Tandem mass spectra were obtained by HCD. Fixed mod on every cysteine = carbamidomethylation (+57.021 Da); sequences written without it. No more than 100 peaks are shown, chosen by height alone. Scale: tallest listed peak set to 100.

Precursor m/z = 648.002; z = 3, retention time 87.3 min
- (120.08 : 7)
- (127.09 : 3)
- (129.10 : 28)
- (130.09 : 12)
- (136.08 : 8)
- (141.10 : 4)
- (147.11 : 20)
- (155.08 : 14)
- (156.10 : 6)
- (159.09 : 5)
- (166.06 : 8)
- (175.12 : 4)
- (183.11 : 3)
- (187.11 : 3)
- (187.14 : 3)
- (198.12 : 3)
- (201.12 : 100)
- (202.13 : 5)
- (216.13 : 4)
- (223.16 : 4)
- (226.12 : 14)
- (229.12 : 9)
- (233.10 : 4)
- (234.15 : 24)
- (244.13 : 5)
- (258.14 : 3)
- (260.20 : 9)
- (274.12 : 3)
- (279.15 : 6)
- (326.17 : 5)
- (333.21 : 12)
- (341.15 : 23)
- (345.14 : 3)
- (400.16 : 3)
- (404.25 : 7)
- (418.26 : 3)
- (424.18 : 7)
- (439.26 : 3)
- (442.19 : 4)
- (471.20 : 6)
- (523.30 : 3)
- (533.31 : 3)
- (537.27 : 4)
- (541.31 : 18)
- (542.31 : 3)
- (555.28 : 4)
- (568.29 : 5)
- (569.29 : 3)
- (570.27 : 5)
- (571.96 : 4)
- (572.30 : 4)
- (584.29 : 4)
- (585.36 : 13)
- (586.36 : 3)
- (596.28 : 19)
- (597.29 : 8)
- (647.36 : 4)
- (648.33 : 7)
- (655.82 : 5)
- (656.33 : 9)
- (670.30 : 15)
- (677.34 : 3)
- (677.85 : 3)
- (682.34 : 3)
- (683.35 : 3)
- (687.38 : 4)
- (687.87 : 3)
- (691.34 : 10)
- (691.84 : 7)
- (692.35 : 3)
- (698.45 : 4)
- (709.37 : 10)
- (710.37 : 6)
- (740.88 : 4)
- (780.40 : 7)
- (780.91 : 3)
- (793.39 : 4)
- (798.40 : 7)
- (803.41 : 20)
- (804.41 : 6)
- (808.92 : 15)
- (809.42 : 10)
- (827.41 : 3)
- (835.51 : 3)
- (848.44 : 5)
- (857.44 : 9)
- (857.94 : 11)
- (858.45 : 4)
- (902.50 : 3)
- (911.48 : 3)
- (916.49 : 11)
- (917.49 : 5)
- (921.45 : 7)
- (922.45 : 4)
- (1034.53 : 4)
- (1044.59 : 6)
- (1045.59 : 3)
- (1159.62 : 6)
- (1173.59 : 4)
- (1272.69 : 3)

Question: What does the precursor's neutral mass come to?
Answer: Evaluating 3 × (m/z − 1.00728) gives 1940.984 Da.

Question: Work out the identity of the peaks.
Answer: y1 (147.11), y2 (234.15), y3 (333.21), y4 (404.25), y5 (541.31), y6 (656.33), y7 (803.41), y8 (916.49), y9 (1044.59), y10 (1159.62), y11 (1272.69), y12²⁺ (687.38), y14²⁺ (780.40), y15²⁺ (808.92), y16²⁺ (857.44), y16³⁺ (571.96), b2 (229.12), b3 (326.17), b7 (670.30), y1-H2O (129.10), y1-NH3 (130.09), y2-H2O (216.13), y5-H2O (523.30), y16-H2O²⁺ (848.44), a2 (201.12), int(PG-CO) (127.09), int(PG) (155.08), int(VS) (187.11), int(PGA) (226.12), int(DK) (244.13), int(AVS) (258.14), int(PGAD) (341.15), int(GADT) (345.14), int(FDH) (400.16), int(PGADT) (442.19), int(FDHA) (471.20), int(PGADTL) (555.28), imm F (120.08), a2+i (202.13), y5+i (542.31), y16³⁺+i (572.30), y12²⁺+i (687.87), y14²⁺+i (780.91), y7+i (804.41), y15²⁺+i (809.42), y16²⁺+i (857.94), y16²⁺+2i (858.45), y8+i (917.49), y9+i (1045.59)

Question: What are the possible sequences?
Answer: DIPGADTLDKLFDHAVSK (confident, 99%)